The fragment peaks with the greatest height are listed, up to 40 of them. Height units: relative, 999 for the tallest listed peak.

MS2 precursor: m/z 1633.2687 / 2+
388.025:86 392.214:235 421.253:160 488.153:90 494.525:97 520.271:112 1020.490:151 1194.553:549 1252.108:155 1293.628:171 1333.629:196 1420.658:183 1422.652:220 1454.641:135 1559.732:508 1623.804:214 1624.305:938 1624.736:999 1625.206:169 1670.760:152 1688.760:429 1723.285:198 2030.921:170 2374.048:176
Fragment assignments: 392.21 [y4]; 520.27 [y5 +Q]; 1020.49 [y10]; 1194.55 [y12 +SS]; 1293.63 [y13 +V]; 1422.65 [y14 +E]; 1559.73 [y15 +H]; 1688.76 [y16 +E]; 1670.76 [y16-H2O]
Leading candidate: DIENQYETQITQIEHEVSSSGQEVQSSAK with an M+1 precursor (very likely)
Matched intensity: 39%; Bond coverage: 8 of 28; Measured neutral mass: 3264.523 Da (M+1 peak)

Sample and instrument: Organism(s): Homo sapiens. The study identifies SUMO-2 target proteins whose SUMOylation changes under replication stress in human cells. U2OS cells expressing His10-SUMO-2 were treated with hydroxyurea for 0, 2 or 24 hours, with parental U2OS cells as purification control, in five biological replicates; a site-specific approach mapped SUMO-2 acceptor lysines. Proteolysis: trypsin. Spectra were acquired by HCD fragmentation.